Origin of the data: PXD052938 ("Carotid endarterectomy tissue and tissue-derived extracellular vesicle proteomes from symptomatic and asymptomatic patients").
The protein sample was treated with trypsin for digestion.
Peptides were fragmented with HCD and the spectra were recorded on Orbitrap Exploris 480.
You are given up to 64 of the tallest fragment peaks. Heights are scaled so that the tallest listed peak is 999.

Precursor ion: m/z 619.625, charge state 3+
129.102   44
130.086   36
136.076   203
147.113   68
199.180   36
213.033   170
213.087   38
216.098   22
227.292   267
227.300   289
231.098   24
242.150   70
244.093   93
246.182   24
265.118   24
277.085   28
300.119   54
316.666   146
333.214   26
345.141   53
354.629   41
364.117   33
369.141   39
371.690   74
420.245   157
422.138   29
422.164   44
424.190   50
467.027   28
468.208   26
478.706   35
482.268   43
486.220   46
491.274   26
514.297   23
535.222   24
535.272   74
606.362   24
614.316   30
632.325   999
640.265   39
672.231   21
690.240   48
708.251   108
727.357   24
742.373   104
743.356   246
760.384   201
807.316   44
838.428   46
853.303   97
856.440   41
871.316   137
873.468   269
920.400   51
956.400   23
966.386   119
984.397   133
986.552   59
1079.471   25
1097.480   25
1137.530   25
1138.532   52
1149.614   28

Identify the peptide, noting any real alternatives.
GGETSEM[Oxidation]YLIQPDSSVK, 99%

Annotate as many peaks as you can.
y1-H2O at 129.102; y1-NH3 at 130.086; imm. Y at 136.076; y1 at 147.113; PD internal at 213.087; a3 at 216.098; ET internal at 231.098; IQ internal at 242.150; b3 at 244.093; y2 at 246.182; EM[Oxidation] internal at 277.085; PDS internal at 300.119; y6 2+ at 316.666; y3 at 333.214; b4 at 345.141; SEM[Oxidation] internal at 364.117; y7-H2O 2+ at 371.690; y4 at 420.245; M[Oxidation]YL internal at 424.190; PDSSV internal at 486.220; y5 at 535.272; y6-H2O at 614.316; y6 at 632.325; b7-H2O at 690.240; b7 at 708.251; y7-H2O at 742.373; y7-NH3 at 743.356; y7 at 760.384; b8-CH4SO at 807.316; b8-H2O at 853.303; y8-NH3 at 856.440; b8 at 871.316; y8 at 873.468; b9-CH4SO at 920.400; a9 at 956.400; b9-H2O at 966.386; b9 at 984.397; y9 at 986.552; b10-H2O at 1079.471; b10 at 1097.480; y10 at 1149.614

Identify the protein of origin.
Fibrinogen beta chain (FGB, P02675), residues 248 to 264.

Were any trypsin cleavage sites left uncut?
The peptide contains none.